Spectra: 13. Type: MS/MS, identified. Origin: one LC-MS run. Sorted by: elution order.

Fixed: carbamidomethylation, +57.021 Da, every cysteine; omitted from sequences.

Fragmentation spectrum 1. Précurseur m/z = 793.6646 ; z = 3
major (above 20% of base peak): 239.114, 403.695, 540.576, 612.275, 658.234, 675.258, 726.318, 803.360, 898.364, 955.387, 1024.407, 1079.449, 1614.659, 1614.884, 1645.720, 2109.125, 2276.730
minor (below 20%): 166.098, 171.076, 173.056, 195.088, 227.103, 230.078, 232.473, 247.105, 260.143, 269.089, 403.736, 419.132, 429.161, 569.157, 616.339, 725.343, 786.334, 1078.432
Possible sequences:
#1 HTSTGQNGDGSTGTGSMKPEDSNN 90%
Mods: none
Theoretical neutral mass: 2377.9677 Da
Bond coverage: 9 of 23
Ion assignments: y2 at 247.11, y6 at 675.26, y7 at 803.36, y10 at 1078.43, b2 at 239.11, b6 at 612.28, b7 at 726.32, b9 at 898.36, b10 at 955.39, y2-NH3 at 230.08, y6-NH3 at 658.23, y7-NH3 at 786.33, b11-H2O at 1024.41, internal-GD at 173.06, internal-PE at 227.10, internal-MK at 260.14, internal-PEDS at 429.16

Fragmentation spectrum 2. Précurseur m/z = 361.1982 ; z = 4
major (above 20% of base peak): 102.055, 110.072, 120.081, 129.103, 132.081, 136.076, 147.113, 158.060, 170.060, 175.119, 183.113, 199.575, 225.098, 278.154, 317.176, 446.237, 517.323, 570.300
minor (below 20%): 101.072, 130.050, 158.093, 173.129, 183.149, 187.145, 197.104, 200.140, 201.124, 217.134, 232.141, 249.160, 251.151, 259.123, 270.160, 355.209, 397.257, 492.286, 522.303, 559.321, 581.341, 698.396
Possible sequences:
#1 WKANPFKGASHAK 90%
Mods: none
Theoretical neutral mass: 1440.7626 Da
Bond coverage: 5 of 12
Ion assignments: y1 at 147.11, y3 at 355.21, y6 at 570.30, y7 at 698.40, b2(2+) at 158.09, y1-H2O at 129.10, y2-H2O at 200.14, y2-NH3 at 201.12, immonium H at 110.07, immonium F at 120.08

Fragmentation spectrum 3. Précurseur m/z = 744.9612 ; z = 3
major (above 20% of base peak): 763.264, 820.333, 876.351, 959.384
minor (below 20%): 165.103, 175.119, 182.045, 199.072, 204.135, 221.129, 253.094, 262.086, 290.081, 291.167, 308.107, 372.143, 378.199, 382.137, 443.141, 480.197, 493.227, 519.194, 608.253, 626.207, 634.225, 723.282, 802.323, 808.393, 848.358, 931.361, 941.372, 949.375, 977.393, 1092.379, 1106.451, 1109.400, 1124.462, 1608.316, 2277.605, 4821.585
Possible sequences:
#1 HDHEDELTFCEPDDDSSGK 99%
Mods: only the fixed ones
Theoretical neutral mass: 2231.8549 Da
Bond coverage: 15 of 18
Ion assignments: y2 at 204.14, y3 at 291.17, y4 at 378.20, y5 at 493.23, y6 at 608.25, y7 at 723.28, y8 at 820.33, y9 at 949.38, y10 at 1109.40, b2 at 253.09, b4 at 519.19, b5 at 634.23, b6 at 763.26, b6(2+) at 382.14, b7 at 876.35, b8 at 977.39, b9 at 1124.46, y8-H2O at 802.32, y9-H2O at 931.36, y10-NH3 at 1092.38, b3-H2O at 372.14, b8-H2O at 959.38, b8-H2O(2+) at 480.20, b9-H2O at 1106.45, a7 at 848.36, internal-CE-CO at 262.09, internal-CE at 290.08, internal-FC at 308.11, internal-PDDD at 443.14

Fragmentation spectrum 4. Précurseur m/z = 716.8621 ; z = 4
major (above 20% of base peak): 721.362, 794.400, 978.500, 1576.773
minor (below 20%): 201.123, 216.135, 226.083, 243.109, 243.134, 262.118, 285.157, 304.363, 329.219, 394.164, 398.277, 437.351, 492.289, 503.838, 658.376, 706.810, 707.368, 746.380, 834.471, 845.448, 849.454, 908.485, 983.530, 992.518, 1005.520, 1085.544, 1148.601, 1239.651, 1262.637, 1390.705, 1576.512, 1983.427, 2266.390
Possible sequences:
#1 SKLETVNQAGGFNQQNGLEKPSAYQR 90%
Mods: none
Theoretical neutral mass: 2863.4213 Da
Bond coverage: 10 of 25
Ion assignments: y6 at 721.36, y7 at 849.45, y8 at 978.50, y10 at 1148.60, y11 at 1262.64, y12 at 1390.71, b2 at 216.14, b3 at 329.22, b6 at 658.38, b11 at 1085.54, internal-TV at 201.12, internal-NQ at 243.11, internal-LE at 243.13, internal-FN at 262.12, internal-NGL at 285.16

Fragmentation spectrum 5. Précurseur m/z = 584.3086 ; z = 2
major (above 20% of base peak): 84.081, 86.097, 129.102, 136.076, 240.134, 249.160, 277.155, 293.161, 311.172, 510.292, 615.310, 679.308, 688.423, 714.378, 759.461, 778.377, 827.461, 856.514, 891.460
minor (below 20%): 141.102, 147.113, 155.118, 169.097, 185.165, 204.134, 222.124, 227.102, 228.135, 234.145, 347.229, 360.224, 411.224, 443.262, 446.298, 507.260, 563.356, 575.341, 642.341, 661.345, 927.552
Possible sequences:
#1 YIIVGDM[+15.9949]GVGK 99%
Mods: oxidation on M7
Theoretical neutral mass: 1166.6005 Da
Bond coverage: 7 of 10
Ion assignments: y1 at 147.11, y2 at 204.13, y4 at 360.22, y5 at 507.26, y7 at 679.31, y8 at 778.38, y9 at 891.46, b2 at 277.16, y1-H2O at 129.10, y5-CH4SO at 443.26, y7-CH4SO at 615.31, y8-CH4SO at 714.38, y9-CH4SO at 827.46, a2 at 249.16, immonium K-NH3 at 84.08, immonium L/I at 86.10, immonium Y at 136.08

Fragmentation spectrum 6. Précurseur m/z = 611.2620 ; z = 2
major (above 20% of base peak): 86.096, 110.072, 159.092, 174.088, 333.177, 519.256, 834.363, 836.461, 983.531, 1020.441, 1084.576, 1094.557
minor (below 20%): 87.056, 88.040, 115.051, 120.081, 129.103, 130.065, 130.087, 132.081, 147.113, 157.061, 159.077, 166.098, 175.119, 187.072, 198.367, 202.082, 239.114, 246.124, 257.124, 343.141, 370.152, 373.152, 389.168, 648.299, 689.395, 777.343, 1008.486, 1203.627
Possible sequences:
#1 NSWGEEWGEK 99%
Mods: none
Theoretical neutral mass: 1220.5098 Da
Bond coverage: 7 of 9
Ion assignments: y1 at 147.11, y3 at 333.18, y4 at 519.26, y5 at 648.30, y6 at 777.34, y7 at 834.36, y8 at 1020.44, b2 at 202.08, y1-H2O at 129.10, y1-NH3 at 130.09, b3-H2O at 370.15, a1 at 87.06, a2 at 174.09, internal-GE-CO at 159.08, internal-GE at 187.07, internal-WGE at 373.15, immonium W at 159.09

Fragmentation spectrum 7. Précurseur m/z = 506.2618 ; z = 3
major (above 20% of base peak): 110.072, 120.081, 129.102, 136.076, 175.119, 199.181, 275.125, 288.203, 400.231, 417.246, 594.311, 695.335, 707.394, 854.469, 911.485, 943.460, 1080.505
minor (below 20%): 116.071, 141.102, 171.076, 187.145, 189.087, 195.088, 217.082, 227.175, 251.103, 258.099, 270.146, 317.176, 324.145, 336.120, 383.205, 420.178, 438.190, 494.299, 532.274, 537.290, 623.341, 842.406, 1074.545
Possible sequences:
#1 HHYIETIEFTVK 90%
Mods: none
Theoretical neutral mass: 1515.7722 Da
Bond coverage: 4 of 11
Ion assignments: y4 at 494.30, y5 at 623.34, b2 at 275.13, b3 at 438.19, y1-H2O at 129.10, b3-H2O at 420.18, immonium H at 110.07, immonium F at 120.08, immonium Y at 136.08

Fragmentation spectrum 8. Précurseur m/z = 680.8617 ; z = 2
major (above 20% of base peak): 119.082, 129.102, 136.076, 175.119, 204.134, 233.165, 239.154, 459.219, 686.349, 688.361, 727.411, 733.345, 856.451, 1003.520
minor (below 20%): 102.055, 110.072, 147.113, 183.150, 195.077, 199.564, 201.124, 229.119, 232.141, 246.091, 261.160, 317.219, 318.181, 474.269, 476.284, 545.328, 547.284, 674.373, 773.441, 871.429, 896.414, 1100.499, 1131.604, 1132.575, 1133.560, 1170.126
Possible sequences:
#1 TQMNLVEVEIGK 90%
Mods: none
Theoretical neutral mass: 1359.7068 Da
Bond coverage: 7 of 11
Ion assignments: y1 at 147.11, y2 at 204.13, y3 at 317.22, y5 at 545.33, y6 at 674.37, y7 at 773.44, y10 at 1131.60, y1-H2O at 129.10, immonium E at 102.06
Probably co-isolated: FLGFYADGSAGQK (2+, m/z 680.83): b2 at 261.16, b3 at 318.18, y6 at 547.28, y8 at 733.35, y9 at 896.41, y11 at 1100.50

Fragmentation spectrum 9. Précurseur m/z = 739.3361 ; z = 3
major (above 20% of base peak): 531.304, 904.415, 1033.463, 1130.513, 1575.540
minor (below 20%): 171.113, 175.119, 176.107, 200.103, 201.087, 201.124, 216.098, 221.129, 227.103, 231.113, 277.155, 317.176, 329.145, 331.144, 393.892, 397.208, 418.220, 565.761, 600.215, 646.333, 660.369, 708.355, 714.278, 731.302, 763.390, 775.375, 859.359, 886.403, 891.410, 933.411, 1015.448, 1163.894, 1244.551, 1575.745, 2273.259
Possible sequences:
#1 MAQEAEAAGLNPEEEDLGWR 99%
Mods: none
Theoretical neutral mass: 2214.9852 Da
Bond coverage: 12 of 19
Ion assignments: y1 at 175.12, y3 at 418.22, y4 at 531.30, y5 at 646.33, y6 at 775.38, y7 at 904.42, y8 at 1033.46, y9 at 1130.51, y9(2+) at 565.76, y10 at 1244.55, b3 at 331.14, b7 at 731.30, b9 at 859.36, y7-H2O at 886.40, y8-H2O at 1015.45, b7-NH3 at 714.28, internal-GL at 171.11, internal-AQ at 200.10, internal-EA at 201.09, internal-PE at 227.10, internal-AQE at 329.15, internal-PEEED at 600.22

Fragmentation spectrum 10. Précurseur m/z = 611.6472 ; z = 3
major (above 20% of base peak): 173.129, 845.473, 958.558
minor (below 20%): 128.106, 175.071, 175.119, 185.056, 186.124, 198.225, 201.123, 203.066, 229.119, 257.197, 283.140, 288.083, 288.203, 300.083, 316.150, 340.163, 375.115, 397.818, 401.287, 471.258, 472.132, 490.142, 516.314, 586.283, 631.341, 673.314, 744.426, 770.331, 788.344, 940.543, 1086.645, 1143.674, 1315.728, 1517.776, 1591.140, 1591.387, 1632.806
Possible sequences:
#1 SIDSDGDGKLTLDDLIR 99%
Mods: none
Theoretical neutral mass: 1831.9163 Da
Bond coverage: 13 of 16
Ion assignments: y1 at 175.12, y2 at 288.20, y3 at 401.29, y4 at 516.31, y5 at 631.34, y6 at 744.43, y7 at 845.47, y8 at 958.56, y9 at 1086.65, y10 at 1143.67, y12 at 1315.73, y14 at 1517.78, y15 at 1632.81, b2 at 201.12, b3 at 316.15, y8-H2O at 940.54, a2 at 173.13, internal-DS-CO at 175.07, internal-DS-H2O at 185.06, internal-GK at 186.12, internal-DS at 203.07, internal-ID at 229.12, internal-DGD at 288.08, internal-DSDG at 375.12

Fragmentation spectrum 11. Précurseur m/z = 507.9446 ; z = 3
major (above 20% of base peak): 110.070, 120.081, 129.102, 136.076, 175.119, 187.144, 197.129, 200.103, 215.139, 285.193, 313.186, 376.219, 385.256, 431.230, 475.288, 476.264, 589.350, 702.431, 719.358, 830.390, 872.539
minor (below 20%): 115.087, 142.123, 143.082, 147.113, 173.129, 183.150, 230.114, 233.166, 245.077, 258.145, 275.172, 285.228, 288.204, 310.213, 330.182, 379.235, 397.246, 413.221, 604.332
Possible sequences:
#1 ITLFSLQDEVTQK 99%
Mods: none
Theoretical neutral mass: 1520.8086 Da
Bond coverage: 7 of 12
Ion assignments: y1 at 147.11, y2 at 275.17, y3 at 376.22, y5 at 604.33, y6 at 719.36, b2 at 215.14, b4 at 475.29, y1-H2O at 129.10, y2-NH3 at 258.15, y7-NH3 at 830.39, b2-H2O at 197.13, b3-H2O at 310.21, a2 at 187.14, immonium F at 120.08

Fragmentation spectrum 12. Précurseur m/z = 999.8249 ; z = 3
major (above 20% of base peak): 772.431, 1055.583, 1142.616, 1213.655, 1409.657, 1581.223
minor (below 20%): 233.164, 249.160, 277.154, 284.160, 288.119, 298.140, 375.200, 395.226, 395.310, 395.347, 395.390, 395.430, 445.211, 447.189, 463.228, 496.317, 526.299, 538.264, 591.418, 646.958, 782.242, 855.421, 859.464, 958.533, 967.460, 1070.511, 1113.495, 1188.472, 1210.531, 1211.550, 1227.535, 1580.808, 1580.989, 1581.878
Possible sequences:
#1 GLLNQDDVEENPAEFIASPVSPIVNSSR 90%
Mods: none
Theoretical neutral mass: 2996.4727 Da
Bond coverage: 10 of 27
Ion assignments: y4 at 463.23, y7 at 772.43, y8 at 859.46, y9 at 958.53, y10 at 1055.58, y11 at 1142.62, y12 at 1213.66, b5 at 526.30, b8 at 855.42, b10 at 1113.50, y4-H2O at 445.21, b11-NH3 at 1210.53, internal-SPV at 284.16, internal-PAE at 298.14

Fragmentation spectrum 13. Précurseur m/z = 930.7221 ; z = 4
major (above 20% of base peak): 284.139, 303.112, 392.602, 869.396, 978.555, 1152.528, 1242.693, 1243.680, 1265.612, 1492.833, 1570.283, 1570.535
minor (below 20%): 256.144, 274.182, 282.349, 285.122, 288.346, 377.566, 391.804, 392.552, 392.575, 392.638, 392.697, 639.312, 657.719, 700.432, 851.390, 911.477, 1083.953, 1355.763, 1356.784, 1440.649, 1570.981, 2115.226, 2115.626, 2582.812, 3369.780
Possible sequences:
#1 SVDLHSTEPWICAALYNGNVHIWNIEAQQLIK 90%
Mods: only the fixed ones
Theoretical neutral mass: 3718.8566 Da
Bond coverage: 7 of 31
Ion assignments: y6 at 700.43, y11 at 1355.76, y12 at 1492.83, b6 at 639.31, b8 at 869.40, b10 at 1152.53, b11 at 1265.61, b8-H2O at 851.39, internal-CAA at 303.11

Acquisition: The biological source of the sample is Schistosoma mansoni. Conditions of this sample: material: esophageal fragment; time: adult, 45 days after mouse infection. enzyme=trypsin.